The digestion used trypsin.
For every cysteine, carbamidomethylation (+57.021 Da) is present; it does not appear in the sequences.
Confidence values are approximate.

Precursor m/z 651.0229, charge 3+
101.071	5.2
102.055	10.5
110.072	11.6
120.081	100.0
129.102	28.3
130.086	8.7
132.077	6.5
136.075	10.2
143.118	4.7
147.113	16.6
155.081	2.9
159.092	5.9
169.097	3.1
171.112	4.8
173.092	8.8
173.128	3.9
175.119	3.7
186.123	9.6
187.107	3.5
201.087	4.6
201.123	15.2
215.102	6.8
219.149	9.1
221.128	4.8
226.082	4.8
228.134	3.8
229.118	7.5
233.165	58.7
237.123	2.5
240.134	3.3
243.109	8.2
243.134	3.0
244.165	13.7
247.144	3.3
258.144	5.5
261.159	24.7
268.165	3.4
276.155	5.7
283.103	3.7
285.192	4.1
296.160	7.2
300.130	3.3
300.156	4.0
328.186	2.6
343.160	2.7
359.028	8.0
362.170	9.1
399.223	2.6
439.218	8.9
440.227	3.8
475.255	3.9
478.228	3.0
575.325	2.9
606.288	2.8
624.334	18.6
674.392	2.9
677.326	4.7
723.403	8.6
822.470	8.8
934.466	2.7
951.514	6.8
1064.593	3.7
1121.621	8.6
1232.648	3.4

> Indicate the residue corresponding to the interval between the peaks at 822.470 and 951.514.
Spacing 129.044 -> glutamate (E), residue mass 129.043.

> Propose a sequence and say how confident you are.
LFVDINQGLEVVGKYEK
Certainty: almost certain
Could also be: none found

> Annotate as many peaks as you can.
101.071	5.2 [immonium Q]
102.055	10.5 [immonium E]
110.072	11.6 [n/a]
120.081	100.0 [immonium F]
129.102	28.3 [y_1-H2O+]
130.086	8.7 [y_1-NH3+]
132.077	6.5 [n/a]
136.075	10.2 [immonium Y]
143.118	4.7 [int. GL-CO]
147.113	16.6 [y_1+]
155.081	2.9 [n/a]
159.092	5.9 [n/a]
169.097	3.1 [n/a]
171.112	4.8 [int. GL]
173.092	8.8 [n/a]
173.128	3.9 [n/a]
175.119	3.7 [n/a]
186.123	9.6 [int. GK]
187.107	3.5 [int. VD-CO]
201.087	4.6 [n/a]
201.123	15.2 [int. DI-CO]
215.102	6.8 [int. VD]
219.149	9.1 [int. FV-CO]
221.128	4.8 [n/a]
226.082	4.8 [n/a]
228.134	3.8 [int. IN]
229.118	7.5 [int. DI]
233.165	58.7 [a_2+]
237.123	2.5 [n/a]
240.134	3.3 [n/a]
243.109	8.2 [int. NQ]
243.134	3.0 [int. LE]
244.165	13.7 [n/a]
247.144	3.3 [int. FV]
258.144	5.5 [y_2-H2O+]
261.159	24.7 [b_2+]
268.165	3.4 [n/a]
276.155	5.7 [y_2+]
283.103	3.7 [n/a]
285.192	4.1 [int. VGK]
296.160	7.2 [n/a]
300.130	3.3 [int. NQG]
300.156	4.0 [int. GLE]
328.186	2.6 [int. VDI]
343.160	2.7 [int. DIN]
359.028	8.0 [n/a]
362.170	9.1 [int. FVD]
399.223	2.6 [int. GLEV]
439.218	8.9 [y_3+]
440.227	3.8 [n/a]
475.255	3.9 [b_4+]
478.228	3.0 [int. GKYE]
575.325	2.9 [n/a]
606.288	2.8 [n/a]
624.334	18.6 [y_5+]
674.392	2.9 [n/a]
677.326	4.7 [n/a]
723.403	8.6 [y_6+]
822.470	8.8 [y_7+]
934.466	2.7 [n/a]
951.514	6.8 [y_8+]
1064.593	3.7 [y_9+]
1121.621	8.6 [y_10+]
1232.648	3.4 [y_11-NH3+]

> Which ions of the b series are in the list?
b2 and b4.